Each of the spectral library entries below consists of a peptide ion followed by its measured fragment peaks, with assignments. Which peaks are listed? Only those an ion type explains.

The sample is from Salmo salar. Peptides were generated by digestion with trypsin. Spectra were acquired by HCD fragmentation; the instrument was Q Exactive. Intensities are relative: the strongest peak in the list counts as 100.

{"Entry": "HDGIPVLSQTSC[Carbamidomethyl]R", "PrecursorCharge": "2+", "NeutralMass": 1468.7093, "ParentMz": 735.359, "ms2": [[101.071,3,"imm(Q)"],[110.072,72,"imm(H)"],[133.043,2,"imm(C(cam))"],[169.133,2,"int PV-CO"],[175.119,6,"y1"],[197.128,6,"int PV"],[235.082,4,"b2-H2O"],[253.093,61,"b2"],[292.104,20,"b3-H2O"],[310.115,40,"b3"],[310.211,2,"int IPV"],[318.123,3,"y2-NH3"],[395.204,61,"a4"],[405.189,4,"b4-H2O"],[423.198,44,"b4"],[524.776,2,"b10^2"],[738.318,6,"y6"],[851.405,7,"y7"],[950.466,3,"y8"],[1029.513,3,"y9-H2O"],[1030.505,4,"y9-NH3"],[1047.525,100,"y9"],[1217.630,14,"y11"],[1332.660,8,"y12"]]}
Match probability: 99%

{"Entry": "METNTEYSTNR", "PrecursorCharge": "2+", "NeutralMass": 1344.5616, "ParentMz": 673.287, "ms2": [[102.056,6,"imm(E)"],[104.053,58,"imm(M)"],[136.076,9,"imm(Y)"],[175.119,16,"y1"],[213.086,14,"int ET-H2O"],[216.098,31,"int TN"],[231.098,9,"int ET"],[233.095,100,"a2"],[261.090,86,"b2"],[289.162,7,"y2"],[299.137,12,"int TNT-H2O"],[317.145,12,"int TNT"],[362.138,20,"b3"],[390.210,19,"y3"],[426.693,12,"y7-H2O^2"],[477.242,49,"y4"],[483.716,7,"y8-H2O^2"],[534.242,12,"y9-H2O^2"],[640.305,78,"y5"],[769.348,46,"y6"],[870.392,42,"y7"],[967.411,10,"y8-NH3"],[984.445,27,"y8"],[1068.454,13,"y9-NH3"],[1085.480,49,"y9"]]}
Match probability: 99%

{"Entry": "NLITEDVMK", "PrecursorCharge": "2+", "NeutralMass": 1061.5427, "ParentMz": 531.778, "ms2": [[102.055,2,"imm(E)"],[104.053,3,"imm(M)"],[129.102,12,"y1-H2O"],[130.086,6,"y1-NH3"],[147.113,14,"y1"],[187.107,3,"int DV-CO"],[187.143,3,"int IT-CO"],[197.128,2,"int IT-H2O"],[199.180,5,"int LI-CO"],[200.139,100,"a2"],[203.103,1,"int TE-CO"],[211.108,2,"b2-NH3"],[215.103,2,"int DV"],[215.138,5,"int IT"],[227.176,1,"int LI"],[228.134,28,"b2"],[231.097,4,"int TE"],[245.078,3,"int ED"],[260.143,2,"y2-H2O"],[278.153,15,"y2"],[323.209,2,"b3-H2O"],[324.192,2,"b3-NH3"],[341.218,7,"b3"],[344.146,3,"int EDV"],[346.123,14,"int TED"],[377.221,8,"y3"],[445.193,9,"int TEDV"],[459.209,7,"int ITED"],[492.249,7,"y4"],[621.286,4,"y5"],[722.338,23,"y6"],[817.406,1,"y7-H2O"],[835.421,21,"y7"]]}
Match probability: 99%

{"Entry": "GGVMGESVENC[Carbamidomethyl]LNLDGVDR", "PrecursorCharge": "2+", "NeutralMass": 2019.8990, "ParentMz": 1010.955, "ms2": [[104.053,31,"imm(M)"],[175.119,55,"y1"],[186.124,9,"a3"],[187.071,14,"int GE"],[189.069,13,"int MG"],[214.118,75,"b3"],[228.136,9,"int LN"],[244.093,10,"int EN"],[256.093,10,"int GES-H2O"],[274.104,10,"int GES"],[290.145,31,"y2"],[318.114,20,"int MGE"],[374.185,13,"a5"],[402.180,7,"b5"],[446.236,100,"y4"],[561.262,46,"y5"],[600.243,9,"b7-H2O"],[674.349,23,"y6"],[788.390,38,"y7"],[901.476,27,"y8"],[1061.503,23,"y9"],[1175.539,26,"y10"],[1286.574,7,"y11-H2O"],[1287.557,12,"y11-NH3"],[1304.592,36,"y11"],[1403.651,14,"y12"],[1490.677,18,"y13"]]}
Match probability: 99%

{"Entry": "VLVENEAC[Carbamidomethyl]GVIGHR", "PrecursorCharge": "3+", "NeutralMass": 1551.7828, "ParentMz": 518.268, "ms2": [[102.055,18,"imm(E)"],[110.071,7,"imm(H)"],[133.043,11,"imm(C(cam))"],[158.092,6,"y1-NH3"],[175.119,31,"y1"],[185.165,100,"a2"],[213.159,51,"b2"],[312.177,6,"y2"],[343.162,9,"int VEN"],[369.199,44,"y3"],[482.283,32,"y4"],[638.370,30,"y6"],[670.816,7,"y12^2"],[798.409,29,"y7"],[869.442,25,"y8"],[998.478,6,"y9"]]}
Match probability: 99%